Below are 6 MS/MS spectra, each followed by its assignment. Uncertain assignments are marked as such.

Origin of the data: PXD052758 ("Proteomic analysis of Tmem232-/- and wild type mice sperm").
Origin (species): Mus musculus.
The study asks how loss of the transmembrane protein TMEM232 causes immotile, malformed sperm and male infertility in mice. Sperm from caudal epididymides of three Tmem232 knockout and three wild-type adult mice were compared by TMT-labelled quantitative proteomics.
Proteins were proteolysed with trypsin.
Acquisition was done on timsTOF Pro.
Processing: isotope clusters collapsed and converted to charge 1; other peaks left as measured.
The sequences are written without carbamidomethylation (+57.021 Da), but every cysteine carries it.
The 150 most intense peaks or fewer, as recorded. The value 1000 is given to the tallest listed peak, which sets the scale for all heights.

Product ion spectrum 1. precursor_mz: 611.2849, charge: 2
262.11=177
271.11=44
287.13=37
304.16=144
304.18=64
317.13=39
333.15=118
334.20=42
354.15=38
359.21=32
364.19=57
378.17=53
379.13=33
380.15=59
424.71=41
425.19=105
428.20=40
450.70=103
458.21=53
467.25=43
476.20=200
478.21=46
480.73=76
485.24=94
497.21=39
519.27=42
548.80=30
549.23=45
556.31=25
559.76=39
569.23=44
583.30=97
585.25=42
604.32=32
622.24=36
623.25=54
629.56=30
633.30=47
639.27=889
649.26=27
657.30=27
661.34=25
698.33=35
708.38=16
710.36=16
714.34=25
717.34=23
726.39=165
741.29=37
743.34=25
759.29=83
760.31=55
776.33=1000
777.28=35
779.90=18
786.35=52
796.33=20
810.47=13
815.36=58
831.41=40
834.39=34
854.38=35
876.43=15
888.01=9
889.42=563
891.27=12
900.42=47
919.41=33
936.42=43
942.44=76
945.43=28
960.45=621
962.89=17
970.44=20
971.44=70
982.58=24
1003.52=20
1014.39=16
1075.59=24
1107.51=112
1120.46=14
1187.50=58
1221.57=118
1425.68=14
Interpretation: NFALHYGDER (0.99)
Mass error: -1.8 ppm
Explained intensity: 65%
Residues the ladder does not order: G7-D8, E9-R10
What each peak is: 262.11 b2 | 287.13 y2-NH3 | 304.16 y2 | 333.15 b3 | 380.15 y6-NH3^2 | 450.70 b8-H2O^2 | 458.21 y4-H2O | 476.20 y4 | 480.73 y8^2 | 583.30 b5 | 622.24 y5-NH3 | 639.27 y5 | 759.29 y6-NH3 | 776.33 y6 | 786.35 b7-NH3 | 889.42 y7 | 942.44 y8-H2O | 960.45 y8 | 1107.51 y9 | 1221.57 prec

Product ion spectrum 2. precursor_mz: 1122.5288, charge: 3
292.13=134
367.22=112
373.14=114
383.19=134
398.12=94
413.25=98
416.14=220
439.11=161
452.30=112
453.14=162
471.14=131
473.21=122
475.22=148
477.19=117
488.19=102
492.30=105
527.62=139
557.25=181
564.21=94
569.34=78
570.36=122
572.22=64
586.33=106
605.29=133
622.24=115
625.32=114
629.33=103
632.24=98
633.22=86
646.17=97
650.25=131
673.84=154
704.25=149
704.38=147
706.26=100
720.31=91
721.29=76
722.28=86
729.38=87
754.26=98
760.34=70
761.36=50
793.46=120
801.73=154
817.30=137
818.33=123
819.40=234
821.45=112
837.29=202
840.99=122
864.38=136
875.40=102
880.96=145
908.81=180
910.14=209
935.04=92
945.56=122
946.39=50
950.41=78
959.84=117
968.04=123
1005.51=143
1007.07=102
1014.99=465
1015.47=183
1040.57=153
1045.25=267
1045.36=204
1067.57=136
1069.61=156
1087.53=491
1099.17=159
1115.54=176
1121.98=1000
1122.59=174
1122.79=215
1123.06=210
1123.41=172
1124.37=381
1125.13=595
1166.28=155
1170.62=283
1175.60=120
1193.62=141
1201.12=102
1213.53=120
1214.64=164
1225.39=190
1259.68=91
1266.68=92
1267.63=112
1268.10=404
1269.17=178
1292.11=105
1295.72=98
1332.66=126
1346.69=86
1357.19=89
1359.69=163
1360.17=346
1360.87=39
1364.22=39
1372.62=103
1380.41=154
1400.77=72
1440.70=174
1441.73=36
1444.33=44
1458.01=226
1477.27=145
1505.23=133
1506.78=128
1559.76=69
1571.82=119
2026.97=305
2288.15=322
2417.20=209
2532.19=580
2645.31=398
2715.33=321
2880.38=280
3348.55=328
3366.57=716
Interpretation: NDEGAYALDMLFQNFDHTLMPVQFNVHAK (0.60)
What each peak is: 416.14 b4 | 632.24 b6-H2O | 633.22 b6-NH3 | 650.25 b6 | 704.25 b7-NH3 | 721.29 b7 | 1170.62 y10 | 1266.68 y11-NH3 | 1559.76 y27-H2O^2 | 2417.20 y20 | 2532.19 y21 | 2645.31 y22

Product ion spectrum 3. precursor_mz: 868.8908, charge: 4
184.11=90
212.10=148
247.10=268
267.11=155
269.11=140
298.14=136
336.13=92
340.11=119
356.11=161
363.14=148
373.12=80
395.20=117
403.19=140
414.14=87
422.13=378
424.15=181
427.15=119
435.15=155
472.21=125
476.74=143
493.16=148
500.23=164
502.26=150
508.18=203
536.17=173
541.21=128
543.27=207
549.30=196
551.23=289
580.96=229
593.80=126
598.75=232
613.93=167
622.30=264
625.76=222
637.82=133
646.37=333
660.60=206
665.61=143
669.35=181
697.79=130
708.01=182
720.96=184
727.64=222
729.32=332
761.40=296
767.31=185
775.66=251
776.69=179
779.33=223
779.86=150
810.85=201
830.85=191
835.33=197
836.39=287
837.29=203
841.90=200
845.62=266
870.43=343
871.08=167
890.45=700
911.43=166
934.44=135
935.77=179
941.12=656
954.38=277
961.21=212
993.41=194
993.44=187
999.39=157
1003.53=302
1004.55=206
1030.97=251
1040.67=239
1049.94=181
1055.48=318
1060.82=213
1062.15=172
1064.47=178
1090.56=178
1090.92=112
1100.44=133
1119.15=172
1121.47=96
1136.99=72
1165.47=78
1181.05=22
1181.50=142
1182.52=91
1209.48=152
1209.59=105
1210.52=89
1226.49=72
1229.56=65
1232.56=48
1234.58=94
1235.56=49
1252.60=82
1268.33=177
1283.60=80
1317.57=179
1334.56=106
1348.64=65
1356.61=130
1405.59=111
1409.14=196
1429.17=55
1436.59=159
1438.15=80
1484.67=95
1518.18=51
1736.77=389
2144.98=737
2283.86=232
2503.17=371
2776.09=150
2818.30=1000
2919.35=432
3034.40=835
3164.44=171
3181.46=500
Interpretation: EYM(+15.99)NTSEVSSGKPVSSHCDSPSSIEDSLDLAK (0.90)
Mass error: +1.4 ppm
Explained intensity: 22%
Residues the ladder does not order: E1-Y2, M3-N4, S6-V8, S9-S20, P21-S22, S27-K32
What each peak is: 422.13 b3-H2O | 536.17 b4-H2O | 637.82 y12^2 | 646.37 y6 | 761.40 y7 | 890.45 y8 | 993.41 b9-CH4SO | 1003.53 y9 | 1060.82 y30^3 | 1090.56 y10 | 1226.49 b23-H2O^2 | 1405.59 b26-NH3^2 | 1736.77 prec^2 | 2503.17 y24 | 2818.30 y27 | 2919.35 y28

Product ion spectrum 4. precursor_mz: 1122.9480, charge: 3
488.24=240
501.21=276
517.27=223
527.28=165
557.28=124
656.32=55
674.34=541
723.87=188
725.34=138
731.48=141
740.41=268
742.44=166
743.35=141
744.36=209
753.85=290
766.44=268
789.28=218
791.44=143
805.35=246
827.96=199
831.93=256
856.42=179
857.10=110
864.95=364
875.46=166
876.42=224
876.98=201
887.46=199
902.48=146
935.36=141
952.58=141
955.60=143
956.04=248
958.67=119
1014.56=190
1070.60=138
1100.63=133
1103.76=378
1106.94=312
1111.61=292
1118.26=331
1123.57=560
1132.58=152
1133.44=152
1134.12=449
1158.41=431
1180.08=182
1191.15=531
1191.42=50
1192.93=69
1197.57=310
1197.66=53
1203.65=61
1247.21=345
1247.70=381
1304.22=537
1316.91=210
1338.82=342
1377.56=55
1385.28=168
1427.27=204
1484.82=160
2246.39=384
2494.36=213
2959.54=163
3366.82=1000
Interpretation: VSTLDSASILLMVQGTVTAIIPSAHAEIPLYR (0.60)
What each peak is: 674.34 b7 | 1100.63 b11 | 1134.12 y21^2 | 1247.21 y23^2

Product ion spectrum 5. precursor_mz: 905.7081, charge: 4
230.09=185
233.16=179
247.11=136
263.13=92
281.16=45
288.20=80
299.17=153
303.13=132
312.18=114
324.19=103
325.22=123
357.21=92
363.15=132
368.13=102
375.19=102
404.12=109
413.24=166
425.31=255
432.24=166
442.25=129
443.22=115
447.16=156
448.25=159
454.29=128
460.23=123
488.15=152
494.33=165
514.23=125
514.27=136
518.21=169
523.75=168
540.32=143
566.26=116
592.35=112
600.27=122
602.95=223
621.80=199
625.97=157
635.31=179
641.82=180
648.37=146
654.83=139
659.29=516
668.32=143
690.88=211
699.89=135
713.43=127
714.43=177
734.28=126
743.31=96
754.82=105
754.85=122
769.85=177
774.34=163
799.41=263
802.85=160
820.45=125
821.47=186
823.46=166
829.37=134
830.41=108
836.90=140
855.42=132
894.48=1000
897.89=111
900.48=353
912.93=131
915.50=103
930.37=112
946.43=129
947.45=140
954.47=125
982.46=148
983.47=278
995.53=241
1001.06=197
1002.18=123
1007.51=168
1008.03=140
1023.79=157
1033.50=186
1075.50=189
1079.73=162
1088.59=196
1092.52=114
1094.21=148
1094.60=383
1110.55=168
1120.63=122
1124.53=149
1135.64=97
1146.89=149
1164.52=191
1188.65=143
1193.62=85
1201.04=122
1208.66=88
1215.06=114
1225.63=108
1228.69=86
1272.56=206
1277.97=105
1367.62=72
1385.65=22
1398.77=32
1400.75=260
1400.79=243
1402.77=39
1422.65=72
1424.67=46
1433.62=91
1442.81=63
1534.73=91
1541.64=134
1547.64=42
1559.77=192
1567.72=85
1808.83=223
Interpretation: ALGTTLASCQDKDFVSSQINEFLVTPSLLGDHR (0.60)
What each peak is: 312.18 y2 | 754.85 b14^2 | 799.41 y14^2 | 894.48 y8 | 946.43 b18-H2O^2 | 995.53 y9 | 1094.60 y10 | 1124.53 b21-H2O^2 | 1559.77 b29-H2O^2

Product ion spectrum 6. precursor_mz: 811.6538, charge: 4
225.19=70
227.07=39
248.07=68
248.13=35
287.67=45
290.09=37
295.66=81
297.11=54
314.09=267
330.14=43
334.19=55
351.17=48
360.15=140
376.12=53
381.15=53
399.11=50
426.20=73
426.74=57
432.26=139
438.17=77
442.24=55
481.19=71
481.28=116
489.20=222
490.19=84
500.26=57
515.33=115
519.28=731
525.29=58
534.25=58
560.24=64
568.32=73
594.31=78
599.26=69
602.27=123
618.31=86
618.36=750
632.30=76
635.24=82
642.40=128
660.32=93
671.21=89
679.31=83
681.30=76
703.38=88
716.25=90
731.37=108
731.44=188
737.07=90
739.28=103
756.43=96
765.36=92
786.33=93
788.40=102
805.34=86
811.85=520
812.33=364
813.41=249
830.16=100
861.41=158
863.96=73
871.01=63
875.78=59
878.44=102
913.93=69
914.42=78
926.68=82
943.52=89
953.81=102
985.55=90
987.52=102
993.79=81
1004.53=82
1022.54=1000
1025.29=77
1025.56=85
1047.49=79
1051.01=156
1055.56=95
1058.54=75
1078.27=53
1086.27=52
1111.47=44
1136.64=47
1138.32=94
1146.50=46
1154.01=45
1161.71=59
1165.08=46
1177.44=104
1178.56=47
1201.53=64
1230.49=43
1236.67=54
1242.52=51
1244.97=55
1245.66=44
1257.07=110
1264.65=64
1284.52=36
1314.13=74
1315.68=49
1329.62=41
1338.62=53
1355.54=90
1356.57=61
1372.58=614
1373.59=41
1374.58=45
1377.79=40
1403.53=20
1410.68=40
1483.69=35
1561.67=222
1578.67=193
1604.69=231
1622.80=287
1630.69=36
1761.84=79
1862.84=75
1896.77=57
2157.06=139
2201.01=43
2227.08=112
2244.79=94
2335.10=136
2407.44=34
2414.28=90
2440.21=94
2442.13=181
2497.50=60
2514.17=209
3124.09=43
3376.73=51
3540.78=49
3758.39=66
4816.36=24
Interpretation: KFPAVVNCTAINWFHEWPEDALVSVSAR (0.90)
Mass error: -3.4 ppm
Explained intensity: 19%
Residues the ladder does not order: K1-V6, C8-T9, A10-N12, W13-W17, P18-D20, V25-R28
What each peak is: 432.26 y4 | 481.28 int PAVVN | 500.26 b9-H2O^2 | 519.28 y5 | 618.36 y6 | 642.40 b6 | 731.44 y7 | 756.43 b7 | 1051.01 b17^2 | 1257.07 b21^2 | 1315.68 b12 | 2227.08 y19 | 2442.13 b20